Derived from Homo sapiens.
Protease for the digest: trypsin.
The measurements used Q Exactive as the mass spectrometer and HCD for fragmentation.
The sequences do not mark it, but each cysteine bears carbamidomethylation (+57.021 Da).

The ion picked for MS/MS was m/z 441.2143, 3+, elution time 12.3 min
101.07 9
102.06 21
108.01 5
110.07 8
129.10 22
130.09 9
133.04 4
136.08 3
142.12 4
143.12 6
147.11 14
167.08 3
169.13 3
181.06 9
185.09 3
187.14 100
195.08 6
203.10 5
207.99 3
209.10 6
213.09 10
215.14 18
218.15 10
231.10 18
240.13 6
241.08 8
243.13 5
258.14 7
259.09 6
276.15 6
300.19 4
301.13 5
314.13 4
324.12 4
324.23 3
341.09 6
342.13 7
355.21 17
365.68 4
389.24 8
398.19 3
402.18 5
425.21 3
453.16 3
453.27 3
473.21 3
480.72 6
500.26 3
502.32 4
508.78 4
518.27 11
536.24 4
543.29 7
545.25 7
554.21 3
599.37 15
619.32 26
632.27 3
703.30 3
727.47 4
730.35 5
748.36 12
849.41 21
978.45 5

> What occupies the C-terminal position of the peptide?
K, that is, lysine.

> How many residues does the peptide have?
Residue count: 11.

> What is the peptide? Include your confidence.
#1 TLEETETYHAK, very high

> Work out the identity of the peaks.
102.06 Imm-E, 110.07 Imm-H, 129.10 y1-H2O, 130.09 y1-NH3, 136.08 Imm-Y, 147.11 y1, 187.14 a2, 203.10 internal ET-CO, 209.10 internal HA, 213.09 internal ET-H2O, 215.14 b2, 218.15 y2, 231.10 internal ET, 241.08 internal EE-H2O, 243.13 internal LE, 259.09 internal EE, 301.13 internal YH, 355.21 y3, 365.68 y6-H2O++, 402.18 internal TYH, 425.21 y7++, 473.21 internal TYHA, 480.72 y8-H2O++, 500.26 y4-H2O, 518.27 y4, 545.25 y9-H2O++, 619.32 y5, 730.35 y6-H2O, 748.36 y6, 849.41 y7, 978.45 y8

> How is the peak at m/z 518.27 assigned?
m/z 518.27 is due to y4, that is, the last 4 residues (YHAK), charge 1+.